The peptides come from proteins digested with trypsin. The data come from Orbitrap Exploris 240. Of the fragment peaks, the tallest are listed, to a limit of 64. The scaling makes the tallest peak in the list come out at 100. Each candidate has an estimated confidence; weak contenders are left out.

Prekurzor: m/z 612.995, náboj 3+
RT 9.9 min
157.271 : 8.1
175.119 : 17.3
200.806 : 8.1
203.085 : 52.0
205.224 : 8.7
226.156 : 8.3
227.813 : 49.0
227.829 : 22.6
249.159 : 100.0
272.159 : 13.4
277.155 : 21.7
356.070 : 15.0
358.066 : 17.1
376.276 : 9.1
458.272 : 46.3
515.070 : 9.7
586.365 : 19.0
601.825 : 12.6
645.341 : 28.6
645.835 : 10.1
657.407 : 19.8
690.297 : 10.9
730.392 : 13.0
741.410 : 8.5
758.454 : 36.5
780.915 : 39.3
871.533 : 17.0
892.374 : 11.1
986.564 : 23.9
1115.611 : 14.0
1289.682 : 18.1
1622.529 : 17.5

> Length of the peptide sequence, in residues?
17 residues long.

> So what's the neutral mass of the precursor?
It comes to 1835.963 Da, via (m/z − 1.00728) × 3.

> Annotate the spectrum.
175.12 → y1
458.27 → y4
586.37 → y5
657.41 → y6
758.45 → y7
871.53 → y8
986.56 → y9
1115.61 → y10
601.83 → y11++
1289.68 → y12
645.34 → y12++
730.39 → y14++
780.92 → y15++
277.16 → b2
249.16 → a2
226.16 → internal KP
272.16 → internal ITG

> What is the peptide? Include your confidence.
{"YITGLSSEDITAKPSVR": 0.99}

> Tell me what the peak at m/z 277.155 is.
Peak at m/z 277.155, assigned b2: the first 2 residues (YI), charge 1+.